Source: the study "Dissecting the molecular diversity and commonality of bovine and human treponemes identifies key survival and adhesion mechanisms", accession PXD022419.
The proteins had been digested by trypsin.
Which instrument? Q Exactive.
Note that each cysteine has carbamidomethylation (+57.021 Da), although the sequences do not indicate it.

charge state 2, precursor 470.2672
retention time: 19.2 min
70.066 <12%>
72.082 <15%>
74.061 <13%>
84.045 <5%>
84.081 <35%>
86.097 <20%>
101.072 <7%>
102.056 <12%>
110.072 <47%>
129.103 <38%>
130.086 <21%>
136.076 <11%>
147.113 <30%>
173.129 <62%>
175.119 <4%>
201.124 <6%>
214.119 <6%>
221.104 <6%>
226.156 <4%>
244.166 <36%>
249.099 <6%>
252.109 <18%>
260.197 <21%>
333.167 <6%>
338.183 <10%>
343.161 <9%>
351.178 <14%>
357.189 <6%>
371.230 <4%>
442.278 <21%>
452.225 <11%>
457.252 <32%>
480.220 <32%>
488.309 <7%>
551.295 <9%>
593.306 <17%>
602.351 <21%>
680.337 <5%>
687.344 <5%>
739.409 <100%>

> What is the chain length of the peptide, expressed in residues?
It contains 8 residues.

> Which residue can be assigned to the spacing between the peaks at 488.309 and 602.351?
The difference is 114.042, which corresponds to asparagine (N), residue mass 114.043.

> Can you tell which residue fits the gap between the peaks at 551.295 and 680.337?
Spacing 129.042 -> glutamate (E), residue mass 129.043.

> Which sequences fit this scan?
TVHNVELK (0.99)

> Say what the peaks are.
72.082 immonium V
74.061 a1
84.045 immonium E-H2O
84.081 immonium K-NH3
86.097 immonium L/I
102.056 immonium E
110.072 immonium H
129.103 y1-H2O
130.086 y1-NH3
147.113 y1
173.129 a2
201.124 b2
214.119 internal NV
252.109 internal HN
260.197 y2
338.183 b3
343.161 internal NVE
351.178 internal VHN
371.230 y3-H2O
452.225 b4
480.220 internal HNVE
488.309 y4
551.295 b5
602.351 y5
680.337 b6
739.409 y6

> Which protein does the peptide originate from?
Large ribosomal subunit protein uL2 (rplB, A0A0B7GXP4, Treponema phagedenis), residues 140 to 147.

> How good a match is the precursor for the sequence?
Theoretical m/z 470.2665; mass error +1.4 ppm.

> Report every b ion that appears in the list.
b2, b3, b4, b5 and b6.

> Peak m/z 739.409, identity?
m/z 739.409 is identified as y6, representing the last 6 residues (HNVELK), charge 1+.